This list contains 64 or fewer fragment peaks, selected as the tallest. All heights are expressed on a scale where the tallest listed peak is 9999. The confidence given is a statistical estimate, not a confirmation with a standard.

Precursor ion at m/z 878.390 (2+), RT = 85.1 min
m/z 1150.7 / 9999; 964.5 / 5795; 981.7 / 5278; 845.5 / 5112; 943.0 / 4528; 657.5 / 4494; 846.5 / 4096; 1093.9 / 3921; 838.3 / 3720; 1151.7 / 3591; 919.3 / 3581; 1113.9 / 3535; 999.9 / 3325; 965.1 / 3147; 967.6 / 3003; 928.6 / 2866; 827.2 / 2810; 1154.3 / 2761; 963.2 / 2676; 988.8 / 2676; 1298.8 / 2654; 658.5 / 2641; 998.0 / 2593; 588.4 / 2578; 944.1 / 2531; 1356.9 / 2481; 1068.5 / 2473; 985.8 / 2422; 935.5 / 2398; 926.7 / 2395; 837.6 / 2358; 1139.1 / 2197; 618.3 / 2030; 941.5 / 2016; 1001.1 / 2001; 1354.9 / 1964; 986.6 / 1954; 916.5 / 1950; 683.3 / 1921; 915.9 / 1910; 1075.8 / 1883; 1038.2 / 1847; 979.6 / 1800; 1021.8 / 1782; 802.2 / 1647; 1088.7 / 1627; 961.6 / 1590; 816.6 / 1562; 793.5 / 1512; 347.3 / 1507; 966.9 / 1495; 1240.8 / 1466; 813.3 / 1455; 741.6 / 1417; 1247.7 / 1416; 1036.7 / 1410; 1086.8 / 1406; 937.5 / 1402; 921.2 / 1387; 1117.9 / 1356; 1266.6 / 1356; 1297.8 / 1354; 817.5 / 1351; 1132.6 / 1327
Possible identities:
* AGEGSGFGTM(ox)GMFYTVK (fairly high)
Calculated monoisotopic mass: 1754.7644 Da
Intensity explained: 22%
From protein: Heme-binding protein (JK351_12795, A0A8T5CGM3)
Position in protein: 404-420
Taxon: Haloferax volcanii
Fragment matches:
1150.7 → y10
845.5 → y7
657.5 → y5
1093.9 → y9
1151.7 → y10 isotope
588.4 → b7-H2O
1354.9 → y12
347.3 → y3
1297.8 → y11
1132.6 → y10-H2O

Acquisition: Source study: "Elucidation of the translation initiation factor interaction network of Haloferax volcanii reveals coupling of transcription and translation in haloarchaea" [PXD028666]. Source organism: Haloferax volcanii. Conditions of this sample: material: cytoplasmic extract, nickel affinity eluate; extract: His6-tag co-affinity isolation, tryptic digest. Enzymatic digestion was performed using trypsin. Spectra were recorded on LTQ Orbitrap Velos using CID fragmentation. Fragment masses are of low resolution, good to about 0.5 m/z.